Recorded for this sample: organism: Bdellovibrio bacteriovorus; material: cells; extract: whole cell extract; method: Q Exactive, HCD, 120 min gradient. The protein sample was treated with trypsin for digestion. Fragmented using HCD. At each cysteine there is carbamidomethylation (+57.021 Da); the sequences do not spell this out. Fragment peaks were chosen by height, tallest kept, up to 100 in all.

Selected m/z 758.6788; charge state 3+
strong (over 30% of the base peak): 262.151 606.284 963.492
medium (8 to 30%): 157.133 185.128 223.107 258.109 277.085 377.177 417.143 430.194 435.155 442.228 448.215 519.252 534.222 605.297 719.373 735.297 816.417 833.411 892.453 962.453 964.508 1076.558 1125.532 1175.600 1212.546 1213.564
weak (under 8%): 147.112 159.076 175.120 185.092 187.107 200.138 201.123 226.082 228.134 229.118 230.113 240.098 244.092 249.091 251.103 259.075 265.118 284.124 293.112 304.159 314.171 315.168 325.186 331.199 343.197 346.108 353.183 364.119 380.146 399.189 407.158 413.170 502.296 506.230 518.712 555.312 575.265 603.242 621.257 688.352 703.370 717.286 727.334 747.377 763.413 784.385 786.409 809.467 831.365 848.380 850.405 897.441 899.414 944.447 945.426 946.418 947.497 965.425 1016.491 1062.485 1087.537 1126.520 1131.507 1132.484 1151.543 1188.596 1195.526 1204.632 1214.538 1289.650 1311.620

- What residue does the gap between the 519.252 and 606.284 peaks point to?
  Taking the difference yields 87.032, in agreement with serine (S), residue mass 87.032.

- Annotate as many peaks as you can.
  175.120,y_1 +R
262.151,y_2 +S
377.177,y_3 +N(deam)
448.215,y_4 +A
519.252,y_5 +A
606.284,y_6 +S
719.373,y_7 +L
833.411,y_8 +N
962.453,y_9 +E
1212.546,y_11 +SY
1311.620,y_12 +V
277.085,b_2 +M(ox)E
364.119,b_3 +S
435.155,b_4 +A
534.222,b_5 +V
621.257,b_6 +S
735.297,b_7 +N
848.380,b_8 +L
1062.485,b_10 +DV
944.447,y_9-H2O
945.426,y_9-NH3
1195.526,y_11-NH3
259.075,b_2-H2O
346.108,b_3-H2O
417.143,b_4-H2O
603.242,b_6-H2O
717.286,b_7-H2O
784.385,b_8-CH4SO
831.365,b_8-NH3
899.414,b_9-CH4SO
1131.507,b_11-H2O
1132.484,b_11-NH3
249.091,a_2
407.158,a_4
506.230,a_5
159.076,internal-SA
187.107,internal-VS
200.138,internal-NL-CO
201.123,internal-LS
223.107,internal-SY-CO
226.082,internal-EN-H2O
228.134,internal-NL
229.118,internal-LD
230.113,internal-SAA
244.092,internal-EN
251.103,internal-SY
258.109,internal-AAN(deam)
265.118,internal-YE-CO
293.112,internal-YE
315.168,internal-SNL
343.197,internal-LSAA
380.146,internal-SYE
430.194,internal-SNLD
442.228,internal-NLDV

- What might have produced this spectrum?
  M(ox)ESAVSNLDVSYENLSAAN(deam)SR - 0.99